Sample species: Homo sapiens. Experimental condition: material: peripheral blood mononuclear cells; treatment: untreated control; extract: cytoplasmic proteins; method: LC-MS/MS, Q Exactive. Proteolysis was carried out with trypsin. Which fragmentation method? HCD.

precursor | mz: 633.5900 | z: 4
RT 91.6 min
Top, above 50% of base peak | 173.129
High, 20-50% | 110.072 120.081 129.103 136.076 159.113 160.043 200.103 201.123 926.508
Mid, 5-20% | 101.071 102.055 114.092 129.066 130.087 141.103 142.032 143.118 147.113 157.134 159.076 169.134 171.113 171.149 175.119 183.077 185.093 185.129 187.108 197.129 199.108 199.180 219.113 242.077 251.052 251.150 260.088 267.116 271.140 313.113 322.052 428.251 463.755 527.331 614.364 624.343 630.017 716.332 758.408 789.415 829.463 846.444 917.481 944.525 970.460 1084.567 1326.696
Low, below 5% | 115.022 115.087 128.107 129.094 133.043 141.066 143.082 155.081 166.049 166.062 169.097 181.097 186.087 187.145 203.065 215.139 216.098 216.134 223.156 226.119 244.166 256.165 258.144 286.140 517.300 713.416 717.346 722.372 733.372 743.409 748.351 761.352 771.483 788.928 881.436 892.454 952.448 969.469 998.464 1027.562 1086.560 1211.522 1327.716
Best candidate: SLLGDSAPTLHLNKGTPSQSPVVGR (confidence 0.90)
Error: -7.7 ppm
Bonds covered: 11 of 24
Observed mass: 2530.331 Da
Residues whose order the peaks leave open: S1-L2, L3-A7, P8-L10, H11-L12, N13-K14, S18-Q19, P21-G24
Annotation: 175.119 [y1+], 527.331 [y5+], 614.364 [y6+], 829.463 [y8+], 926.508 [y9+], 463.755 [y9++], 1027.562 [y10+], 1084.567 [y11+], 1326.696 [y13+], 788.928 [y15++], 944.525 [y18++], 630.017 [y18+++], 201.123 [b2+], 173.129 [a2+], 242.077 [GDS-H2O internal], 256.165 [VVG internal], 260.088 [GDS internal], 286.140 [LGD internal], 101.071 [immonium Q], 110.072 [immonium H]